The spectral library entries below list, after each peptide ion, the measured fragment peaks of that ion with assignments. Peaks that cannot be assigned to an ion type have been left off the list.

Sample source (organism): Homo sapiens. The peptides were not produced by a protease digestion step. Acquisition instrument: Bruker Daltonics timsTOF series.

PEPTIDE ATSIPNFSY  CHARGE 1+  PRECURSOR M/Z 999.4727
355.190 4 b4-H2O
359.166 12 internal-PNF
416.177 3 y3
446.198 15 internal-PNFS
530.224 4 y4
567.277 2 b6-NH3
609.265 10 y5-H2O
610.245 3 y5-NH3
627.271 100 y5
713.353 7 b7-H2O
731.364 4 b7
740.355 5 y6
800.388 4 b8-H2O
818.403 2 b8
Assignment confidence: 99%

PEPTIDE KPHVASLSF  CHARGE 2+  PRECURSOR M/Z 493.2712
253.113 9 y2
308.168 5 internal-HVA
405.216 6 internal-PHVA
462.282 12 b4
505.324 6 a5
516.278 5 b5-NH3
533.312 8 b5
602.334 17 b6-H2O
620.351 36 b6
705.436 16 a7
706.428 6 a7 iso1
715.417 33 b7-H2O
733.426 100 b7
742.394 11 y7-H2O
802.454 29 b8-H2O
820.463 79 b8
Assignment confidence: 99%

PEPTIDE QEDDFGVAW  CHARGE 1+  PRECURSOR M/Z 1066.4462
373.138 14 b3
470.147 11 b4-H2O
471.132 29 b4-NH3
488.155 17 b4
507.175 12 internal-EDDF
607.228 21 a5
617.221 24 b5-H2O
618.197 12 b5-NH3
635.229 27 b5
674.237 13 b6-H2O
675.223 100 b6-NH3
692.248 41 b6
763.322 50 a7
773.305 17 b7-H2O
774.290 39 b7-NH3
791.316 83 b7
844.340 23 b8-H2O
862.353 34 b8
1048.430 46 parent-H2O
Assignment confidence: 99%

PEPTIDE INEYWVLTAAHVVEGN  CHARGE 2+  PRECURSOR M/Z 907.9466
357.173 21 b3
407.153 9 internal-NEY
492.240 10 a4
520.235 28 b4
654.318 13 y6
678.317 18 a5
689.286 12 b5-NH3
706.316 38 b5
725.354 39 y7
788.358 14 b6-NH3
796.389 39 y8
805.384 44 b6
813.416 13 b14^2+
897.438 79 y9
918.467 18 b7
1010.521 72 y10
1019.508 14 b8
1109.587 68 y11
1295.666 37 y12
1397.718 14 b12
1458.731 10 y13
1496.787 26 b13
1814.908 100 parent
Assignment confidence: 99%

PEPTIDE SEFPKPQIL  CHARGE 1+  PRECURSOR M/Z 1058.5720
226.151 11 internal-PK
373.227 7 internal-FPK
451.258 8 internal-PKPQ
461.201 13 b4
470.288 41 y4
564.350 19 internal-PKPQI
589.288 7 b5
678.409 6 y6-NH3
686.350 8 b6
695.441 100 y6
814.401 13 b7
842.509 13 y7
927.494 13 b8
Assignment confidence: 99%

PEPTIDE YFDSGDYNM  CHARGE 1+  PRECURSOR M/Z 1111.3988
283.138 11 a2
375.111 16 internal-DSGD
423.149 13 internal-SGDY
426.162 30 b3
513.201 10 b4
542.187 11 y4
552.201 12 b5-H2O
570.210 18 b5
599.206 9 y5
657.242 19 a6
667.233 20 b6-H2O
685.244 100 b6
820.316 36 a7
848.307 43 b7
962.344 18 b8
1093.389 13 parent-H2O
1094.385 42 parent-NH3
Assignment confidence: 99%